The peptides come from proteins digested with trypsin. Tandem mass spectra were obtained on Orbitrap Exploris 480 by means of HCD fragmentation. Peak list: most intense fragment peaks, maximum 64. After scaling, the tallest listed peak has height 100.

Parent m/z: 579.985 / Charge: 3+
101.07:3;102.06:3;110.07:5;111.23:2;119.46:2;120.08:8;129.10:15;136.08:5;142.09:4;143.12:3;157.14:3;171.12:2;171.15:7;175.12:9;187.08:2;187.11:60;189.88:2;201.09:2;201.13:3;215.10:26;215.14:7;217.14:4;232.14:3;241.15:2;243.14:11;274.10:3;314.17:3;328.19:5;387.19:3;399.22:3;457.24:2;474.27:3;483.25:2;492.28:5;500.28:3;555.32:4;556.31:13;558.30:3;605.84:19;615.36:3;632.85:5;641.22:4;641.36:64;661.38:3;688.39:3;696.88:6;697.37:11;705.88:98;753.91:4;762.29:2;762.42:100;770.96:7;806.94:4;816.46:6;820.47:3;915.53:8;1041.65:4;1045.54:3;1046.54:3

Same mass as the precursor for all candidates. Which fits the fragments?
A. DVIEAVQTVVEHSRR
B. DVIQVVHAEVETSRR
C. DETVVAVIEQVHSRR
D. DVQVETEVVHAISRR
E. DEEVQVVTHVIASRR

Answer: A
Matched b and y ions stand at 11 for A, 6 for B, 2 for C, 3 for D and 1 for E.

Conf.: very strong
Ions assigned:
immonium Q	101.07
immonium E	102.06
immonium H	110.07
internal AV-CO	143.12
internal AV	171.12
y1	175.12
a2	187.11
internal EA	201.09
internal TV	201.13
b2	215.10
internal IE-CO	215.14
internal IE	243.14
internal IEA	314.17
b3	328.19
b4	457.24
y8 2+	492.28
y4	555.32
y9 2+	556.31
y10 2+	605.84
y11-NH3 2+	632.85
y11 2+	641.36
y12-H2O 2+	696.88
y12-NH3 2+	697.37
y12 2+	705.88
y13-NH3 2+	753.91
y13 2+	762.42